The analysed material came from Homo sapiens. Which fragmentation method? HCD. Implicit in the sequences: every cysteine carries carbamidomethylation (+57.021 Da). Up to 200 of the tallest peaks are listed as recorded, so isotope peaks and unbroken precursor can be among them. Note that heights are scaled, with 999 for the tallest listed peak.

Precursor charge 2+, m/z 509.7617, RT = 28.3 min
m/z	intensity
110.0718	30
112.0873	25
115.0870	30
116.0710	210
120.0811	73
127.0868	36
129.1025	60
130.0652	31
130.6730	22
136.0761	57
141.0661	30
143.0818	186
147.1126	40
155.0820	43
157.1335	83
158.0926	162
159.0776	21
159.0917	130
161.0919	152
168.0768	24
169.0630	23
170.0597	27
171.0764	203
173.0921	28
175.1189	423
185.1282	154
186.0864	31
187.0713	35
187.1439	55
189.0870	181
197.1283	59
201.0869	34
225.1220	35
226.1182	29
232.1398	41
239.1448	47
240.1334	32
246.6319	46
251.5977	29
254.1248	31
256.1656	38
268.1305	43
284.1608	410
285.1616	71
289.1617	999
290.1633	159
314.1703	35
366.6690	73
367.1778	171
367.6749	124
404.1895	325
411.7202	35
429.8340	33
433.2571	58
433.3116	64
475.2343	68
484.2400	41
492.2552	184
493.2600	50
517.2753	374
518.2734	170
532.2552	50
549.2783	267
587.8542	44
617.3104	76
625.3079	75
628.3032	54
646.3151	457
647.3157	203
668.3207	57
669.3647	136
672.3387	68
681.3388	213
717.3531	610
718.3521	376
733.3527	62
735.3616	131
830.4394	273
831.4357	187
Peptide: STLAELN(deam)GGR
Match confidence: 99%
Lower-ranked matches: -
Modified residues: deamidation on N7
Formula: C41H71N13O17
Bonds covered: 8 of 9
Source protein: Thyroid receptor-interacting protein 6 (TRIP6, Q15654)
Organism: Homo sapiens
Annotation: 112.0873 immonium R-NH3 | 157.1335 LA-CO internal | 158.0926 y1-NH3+ | 161.0919 a2+ | 171.0764 b2-H2O+ | 173.0921 AE-CO internal | 175.1189 y1+ | 185.1282 LA internal | 189.0870 b2+ | 201.0869 AE internal | 232.1398 y2+ | 284.1608 b3-H2O+ | 285.1616 b3-H2O+ 13C | 289.1617 y3+ | 290.1633 y3+ 13C | 314.1703 LAE internal | 404.1895 y4+ | 484.2400 b5-H2O+ | 517.2753 y5+ | 628.3032 y6-H2O+ | 646.3151 y6+ | 647.3157 y6+ 13C | 717.3531 y7+ | 718.3521 y7+ 13C | 830.4394 y8+ | 831.4357 y8+ 13C